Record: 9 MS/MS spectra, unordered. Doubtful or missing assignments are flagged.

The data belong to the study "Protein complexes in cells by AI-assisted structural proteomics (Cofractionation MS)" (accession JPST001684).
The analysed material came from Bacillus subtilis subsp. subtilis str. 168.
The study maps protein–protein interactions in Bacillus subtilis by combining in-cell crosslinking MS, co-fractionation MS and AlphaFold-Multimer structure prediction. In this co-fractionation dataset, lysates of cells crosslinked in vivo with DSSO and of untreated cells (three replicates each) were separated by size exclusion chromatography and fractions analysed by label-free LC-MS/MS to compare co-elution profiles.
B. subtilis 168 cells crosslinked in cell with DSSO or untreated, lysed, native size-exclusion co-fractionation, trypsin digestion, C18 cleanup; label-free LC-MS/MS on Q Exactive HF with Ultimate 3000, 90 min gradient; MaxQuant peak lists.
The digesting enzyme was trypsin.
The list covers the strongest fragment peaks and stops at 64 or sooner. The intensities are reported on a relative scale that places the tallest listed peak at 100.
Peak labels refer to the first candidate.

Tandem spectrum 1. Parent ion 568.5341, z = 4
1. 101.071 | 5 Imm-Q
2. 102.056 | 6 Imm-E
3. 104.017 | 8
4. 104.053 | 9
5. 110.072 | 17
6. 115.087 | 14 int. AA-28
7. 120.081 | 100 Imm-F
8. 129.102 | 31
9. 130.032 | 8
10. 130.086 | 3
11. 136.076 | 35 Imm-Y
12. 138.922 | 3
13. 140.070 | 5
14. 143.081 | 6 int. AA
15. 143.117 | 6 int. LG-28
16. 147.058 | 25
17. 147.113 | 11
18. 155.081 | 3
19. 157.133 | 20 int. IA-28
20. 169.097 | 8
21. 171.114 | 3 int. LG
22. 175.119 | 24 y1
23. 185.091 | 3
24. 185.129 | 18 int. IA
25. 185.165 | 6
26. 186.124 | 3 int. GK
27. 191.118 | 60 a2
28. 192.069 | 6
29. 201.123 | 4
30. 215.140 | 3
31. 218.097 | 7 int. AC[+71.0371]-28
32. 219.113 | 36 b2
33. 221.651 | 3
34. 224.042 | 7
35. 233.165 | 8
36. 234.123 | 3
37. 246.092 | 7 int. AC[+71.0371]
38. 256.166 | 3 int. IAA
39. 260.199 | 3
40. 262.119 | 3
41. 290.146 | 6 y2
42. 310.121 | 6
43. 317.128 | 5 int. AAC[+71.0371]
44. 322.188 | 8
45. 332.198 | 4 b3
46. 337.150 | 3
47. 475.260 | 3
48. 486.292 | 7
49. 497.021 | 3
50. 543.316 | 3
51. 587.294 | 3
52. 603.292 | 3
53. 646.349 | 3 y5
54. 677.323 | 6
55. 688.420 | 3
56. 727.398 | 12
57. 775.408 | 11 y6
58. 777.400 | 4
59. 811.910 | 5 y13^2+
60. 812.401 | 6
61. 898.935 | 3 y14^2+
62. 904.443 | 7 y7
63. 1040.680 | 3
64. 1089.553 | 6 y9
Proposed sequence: AFIAAC[+71.0371]YQELGKEEEVKDR as its M+1 isotope, fairly confident, 90%
Species: Bacillus subtilis

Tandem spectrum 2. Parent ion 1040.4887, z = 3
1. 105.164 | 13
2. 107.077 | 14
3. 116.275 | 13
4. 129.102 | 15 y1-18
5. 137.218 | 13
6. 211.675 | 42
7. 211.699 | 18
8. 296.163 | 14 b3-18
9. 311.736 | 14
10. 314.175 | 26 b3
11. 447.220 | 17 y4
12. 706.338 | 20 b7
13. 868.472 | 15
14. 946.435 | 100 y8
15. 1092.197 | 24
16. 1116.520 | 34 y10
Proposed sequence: EALASAYPGVYMTGASFEGVGIPDC[+71.0371]IDQGK as its M+2 isotope, tentative, 60% or anything else, tentative, 40%

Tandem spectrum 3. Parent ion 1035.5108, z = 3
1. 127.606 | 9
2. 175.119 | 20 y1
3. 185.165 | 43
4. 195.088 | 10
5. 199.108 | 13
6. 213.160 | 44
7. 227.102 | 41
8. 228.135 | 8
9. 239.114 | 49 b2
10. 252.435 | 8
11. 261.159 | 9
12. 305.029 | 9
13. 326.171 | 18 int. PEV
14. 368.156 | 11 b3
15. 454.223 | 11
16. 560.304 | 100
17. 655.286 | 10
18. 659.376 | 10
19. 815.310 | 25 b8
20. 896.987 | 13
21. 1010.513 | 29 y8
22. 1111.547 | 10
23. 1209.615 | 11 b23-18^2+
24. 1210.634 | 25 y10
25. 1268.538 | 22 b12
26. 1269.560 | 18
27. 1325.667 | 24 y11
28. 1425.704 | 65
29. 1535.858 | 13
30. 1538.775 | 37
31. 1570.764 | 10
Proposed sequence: THESDTGSPEVQIAILTDSINNLN[Deamidated]EHLR, doubtful, 25% or THESDTGSPEVQIAILTDSINNLNEHLR as its M+1 isotope, doubtful, 20% or THESDTGSPEVQIAILTDSINN[Deamidated]LNEHLR, doubtful, 20% or THESDTGSPEVQIAILTDSIN[Deamidated]NLNEHLR, doubtful, 15% or anything else, doubtful, 20%

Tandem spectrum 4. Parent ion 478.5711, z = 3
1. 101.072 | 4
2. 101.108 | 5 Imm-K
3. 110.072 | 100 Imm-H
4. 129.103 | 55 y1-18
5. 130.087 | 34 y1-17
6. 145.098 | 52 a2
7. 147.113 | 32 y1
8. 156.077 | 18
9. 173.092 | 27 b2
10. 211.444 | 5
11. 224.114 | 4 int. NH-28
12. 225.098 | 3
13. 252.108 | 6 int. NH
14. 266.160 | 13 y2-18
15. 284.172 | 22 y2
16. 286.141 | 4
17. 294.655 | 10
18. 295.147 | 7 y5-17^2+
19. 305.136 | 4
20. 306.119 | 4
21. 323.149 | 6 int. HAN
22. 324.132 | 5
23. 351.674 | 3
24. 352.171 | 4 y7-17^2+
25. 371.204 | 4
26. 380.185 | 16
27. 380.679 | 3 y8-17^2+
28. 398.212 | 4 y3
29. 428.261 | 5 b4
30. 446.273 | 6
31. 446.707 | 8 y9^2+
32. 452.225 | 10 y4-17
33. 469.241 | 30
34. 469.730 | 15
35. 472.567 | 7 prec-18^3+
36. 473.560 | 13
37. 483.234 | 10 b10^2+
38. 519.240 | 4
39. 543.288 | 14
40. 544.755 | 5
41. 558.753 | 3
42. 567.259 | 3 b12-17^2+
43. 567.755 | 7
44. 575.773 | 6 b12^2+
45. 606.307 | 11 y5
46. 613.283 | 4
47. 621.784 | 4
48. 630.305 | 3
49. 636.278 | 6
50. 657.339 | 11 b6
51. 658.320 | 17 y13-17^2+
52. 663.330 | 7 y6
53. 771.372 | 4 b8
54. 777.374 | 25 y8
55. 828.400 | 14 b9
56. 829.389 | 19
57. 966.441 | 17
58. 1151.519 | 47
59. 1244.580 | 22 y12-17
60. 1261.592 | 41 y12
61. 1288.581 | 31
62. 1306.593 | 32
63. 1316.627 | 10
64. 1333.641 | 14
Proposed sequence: TAVRNN[Deamidated]GGGHANHK, tentative, 60% or TAVRN[Deamidated]NGGGHANHK, tentative, 40%
Positional isomers that this scan does not fully resolve.
Species: Bacillus subtilis

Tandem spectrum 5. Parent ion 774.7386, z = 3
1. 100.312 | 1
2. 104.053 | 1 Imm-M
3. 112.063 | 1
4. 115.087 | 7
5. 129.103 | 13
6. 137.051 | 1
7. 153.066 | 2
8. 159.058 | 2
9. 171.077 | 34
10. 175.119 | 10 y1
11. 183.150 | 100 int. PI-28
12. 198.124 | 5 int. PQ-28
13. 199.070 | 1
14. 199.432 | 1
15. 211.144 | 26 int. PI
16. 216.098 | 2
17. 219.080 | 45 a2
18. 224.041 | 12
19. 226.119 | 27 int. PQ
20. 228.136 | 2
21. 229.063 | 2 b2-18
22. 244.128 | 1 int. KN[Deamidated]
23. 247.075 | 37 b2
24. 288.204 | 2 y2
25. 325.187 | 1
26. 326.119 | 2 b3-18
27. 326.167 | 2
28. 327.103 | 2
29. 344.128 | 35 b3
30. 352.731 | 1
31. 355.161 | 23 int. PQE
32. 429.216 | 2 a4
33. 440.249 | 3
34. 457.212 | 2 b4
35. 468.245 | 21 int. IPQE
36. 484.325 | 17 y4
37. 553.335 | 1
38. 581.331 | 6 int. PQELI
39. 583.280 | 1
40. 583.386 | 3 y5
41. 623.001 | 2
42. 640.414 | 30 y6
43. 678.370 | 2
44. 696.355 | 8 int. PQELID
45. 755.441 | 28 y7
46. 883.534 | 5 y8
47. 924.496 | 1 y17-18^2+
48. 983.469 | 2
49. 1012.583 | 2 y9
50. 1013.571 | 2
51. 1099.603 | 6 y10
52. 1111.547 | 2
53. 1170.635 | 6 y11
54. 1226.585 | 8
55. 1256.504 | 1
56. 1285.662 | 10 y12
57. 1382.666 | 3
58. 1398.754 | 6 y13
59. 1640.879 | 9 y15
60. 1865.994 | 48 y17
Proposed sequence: DMPIPQELIDASEKN[Deamidated]GVPVLR, confident, 99%
Modifications: deamidation on N15
Mass error: +0.1 ppm
Backbone bonds with an ion: 16 of 20
Species: Bacillus subtilis
Residues the ladder does not order: D1-M2, P5-Q6, E7-L8, P18-V19

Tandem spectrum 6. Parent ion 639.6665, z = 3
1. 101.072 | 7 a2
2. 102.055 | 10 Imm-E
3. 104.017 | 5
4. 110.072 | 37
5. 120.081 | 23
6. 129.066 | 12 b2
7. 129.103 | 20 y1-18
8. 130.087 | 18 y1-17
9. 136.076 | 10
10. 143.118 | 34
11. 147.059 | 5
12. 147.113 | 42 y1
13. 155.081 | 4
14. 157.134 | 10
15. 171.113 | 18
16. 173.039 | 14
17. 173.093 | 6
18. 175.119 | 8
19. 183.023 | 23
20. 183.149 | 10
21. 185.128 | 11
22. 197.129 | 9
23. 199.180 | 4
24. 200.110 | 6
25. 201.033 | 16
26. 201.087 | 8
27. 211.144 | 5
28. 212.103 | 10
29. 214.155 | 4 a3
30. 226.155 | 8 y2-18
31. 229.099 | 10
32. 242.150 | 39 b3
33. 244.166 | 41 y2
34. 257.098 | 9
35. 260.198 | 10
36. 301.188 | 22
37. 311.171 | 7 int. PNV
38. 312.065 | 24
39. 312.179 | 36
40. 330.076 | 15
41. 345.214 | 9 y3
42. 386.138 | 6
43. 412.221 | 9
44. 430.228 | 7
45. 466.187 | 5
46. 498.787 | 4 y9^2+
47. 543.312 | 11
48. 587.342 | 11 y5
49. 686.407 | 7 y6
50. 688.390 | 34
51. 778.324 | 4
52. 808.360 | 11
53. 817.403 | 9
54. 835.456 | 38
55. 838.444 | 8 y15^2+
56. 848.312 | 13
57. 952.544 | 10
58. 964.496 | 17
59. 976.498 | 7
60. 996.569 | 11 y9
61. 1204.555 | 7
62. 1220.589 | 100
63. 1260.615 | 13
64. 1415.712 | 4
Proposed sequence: AGLAEESQIPNVVLETPK with a sodium ion in place of a proton (+21.982 Da) (unlocalised), fairly confident, 90%
Species: Bacillus subtilis

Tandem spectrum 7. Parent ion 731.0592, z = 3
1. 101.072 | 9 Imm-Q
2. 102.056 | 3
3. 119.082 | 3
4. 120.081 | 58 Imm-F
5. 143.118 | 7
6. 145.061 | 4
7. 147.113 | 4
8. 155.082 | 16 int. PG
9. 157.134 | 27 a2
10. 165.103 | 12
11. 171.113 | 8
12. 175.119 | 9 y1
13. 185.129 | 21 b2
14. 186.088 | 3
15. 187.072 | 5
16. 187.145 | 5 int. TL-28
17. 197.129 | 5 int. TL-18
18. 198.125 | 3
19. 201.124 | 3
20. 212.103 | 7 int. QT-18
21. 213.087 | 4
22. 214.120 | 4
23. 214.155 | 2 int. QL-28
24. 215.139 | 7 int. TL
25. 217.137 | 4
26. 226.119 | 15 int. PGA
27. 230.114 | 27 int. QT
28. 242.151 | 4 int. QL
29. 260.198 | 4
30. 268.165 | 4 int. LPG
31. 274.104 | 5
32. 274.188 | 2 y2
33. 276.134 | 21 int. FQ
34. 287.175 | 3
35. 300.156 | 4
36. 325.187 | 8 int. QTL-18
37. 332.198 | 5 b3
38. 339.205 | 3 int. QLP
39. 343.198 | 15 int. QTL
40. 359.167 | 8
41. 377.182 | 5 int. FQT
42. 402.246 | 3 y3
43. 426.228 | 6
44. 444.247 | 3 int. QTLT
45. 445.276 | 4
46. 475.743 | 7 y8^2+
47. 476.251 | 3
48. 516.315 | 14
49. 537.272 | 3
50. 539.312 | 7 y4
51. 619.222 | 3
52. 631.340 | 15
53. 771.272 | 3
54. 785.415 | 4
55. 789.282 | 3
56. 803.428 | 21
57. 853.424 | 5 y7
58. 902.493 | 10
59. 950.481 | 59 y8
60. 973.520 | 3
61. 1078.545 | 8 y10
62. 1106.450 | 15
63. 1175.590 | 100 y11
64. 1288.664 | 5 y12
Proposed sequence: ALFQTLTQLPGAPGNE[Methyl]HQVR, fairly confident, 85% or anything else, doubtful, 15%
Modifications: methylation on E16
Mass error: +0.6 ppm
Backbone bonds with an ion: 11 of 19
Species: Bacillus subtilis
Residues the ladder does not order: A1-L2, Q4-Q8, G11-A12, G14-E16

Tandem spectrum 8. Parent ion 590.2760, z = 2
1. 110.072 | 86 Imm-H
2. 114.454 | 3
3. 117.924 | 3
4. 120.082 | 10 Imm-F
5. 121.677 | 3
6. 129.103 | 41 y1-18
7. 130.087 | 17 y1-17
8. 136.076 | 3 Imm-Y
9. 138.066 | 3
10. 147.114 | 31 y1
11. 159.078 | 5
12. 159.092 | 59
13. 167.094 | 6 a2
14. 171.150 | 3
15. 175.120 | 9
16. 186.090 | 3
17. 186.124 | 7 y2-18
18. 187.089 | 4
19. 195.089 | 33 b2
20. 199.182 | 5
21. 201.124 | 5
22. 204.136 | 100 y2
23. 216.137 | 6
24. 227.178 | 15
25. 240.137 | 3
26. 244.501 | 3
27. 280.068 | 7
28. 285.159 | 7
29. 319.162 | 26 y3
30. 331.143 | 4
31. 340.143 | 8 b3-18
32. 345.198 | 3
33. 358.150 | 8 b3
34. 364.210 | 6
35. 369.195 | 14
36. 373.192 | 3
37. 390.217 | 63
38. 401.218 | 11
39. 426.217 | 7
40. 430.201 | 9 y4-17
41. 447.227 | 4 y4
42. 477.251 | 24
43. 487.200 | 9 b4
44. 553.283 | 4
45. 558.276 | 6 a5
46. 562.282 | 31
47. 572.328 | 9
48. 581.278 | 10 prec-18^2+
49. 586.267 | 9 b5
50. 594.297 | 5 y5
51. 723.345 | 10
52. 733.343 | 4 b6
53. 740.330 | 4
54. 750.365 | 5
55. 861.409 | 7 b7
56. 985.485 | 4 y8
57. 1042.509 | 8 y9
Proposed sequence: HGYEVFQN[Deamidated]GK, confident, 99%
Modifications: deamidation on N8
Mass error: +1.5 ppm
Backbone bonds with an ion: 9 of 9
Species: Bacillus subtilis
Residues the ladder does not order: none

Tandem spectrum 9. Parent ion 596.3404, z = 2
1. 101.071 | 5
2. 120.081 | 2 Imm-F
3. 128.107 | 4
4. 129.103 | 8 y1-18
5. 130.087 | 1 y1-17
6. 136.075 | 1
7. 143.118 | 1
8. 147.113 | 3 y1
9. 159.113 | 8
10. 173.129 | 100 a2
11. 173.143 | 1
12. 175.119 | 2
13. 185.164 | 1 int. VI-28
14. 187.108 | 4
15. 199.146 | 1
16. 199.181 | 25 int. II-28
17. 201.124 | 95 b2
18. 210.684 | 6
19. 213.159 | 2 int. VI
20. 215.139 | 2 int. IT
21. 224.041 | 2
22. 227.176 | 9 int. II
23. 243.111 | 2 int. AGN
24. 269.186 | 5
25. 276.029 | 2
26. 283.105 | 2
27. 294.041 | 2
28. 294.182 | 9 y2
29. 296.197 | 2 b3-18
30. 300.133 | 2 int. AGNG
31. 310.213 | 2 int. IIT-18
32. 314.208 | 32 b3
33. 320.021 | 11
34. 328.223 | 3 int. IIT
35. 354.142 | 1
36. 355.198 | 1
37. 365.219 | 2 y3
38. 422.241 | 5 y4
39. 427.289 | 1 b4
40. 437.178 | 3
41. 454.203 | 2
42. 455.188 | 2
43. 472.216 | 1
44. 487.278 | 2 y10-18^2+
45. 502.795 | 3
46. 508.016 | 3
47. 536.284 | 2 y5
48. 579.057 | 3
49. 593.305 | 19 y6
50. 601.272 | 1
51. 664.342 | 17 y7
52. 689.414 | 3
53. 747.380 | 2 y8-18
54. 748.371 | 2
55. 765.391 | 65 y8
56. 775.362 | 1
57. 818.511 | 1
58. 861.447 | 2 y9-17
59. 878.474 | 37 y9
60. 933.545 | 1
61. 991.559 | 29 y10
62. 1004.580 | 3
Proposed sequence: TVIITAGNGAFK, confident, 99%
Modifications: none
Mass error: +0.3 ppm
Backbone bonds with an ion: 10 of 11
Species: Bacillus subtilis
Residues the ladder does not order: T1-V2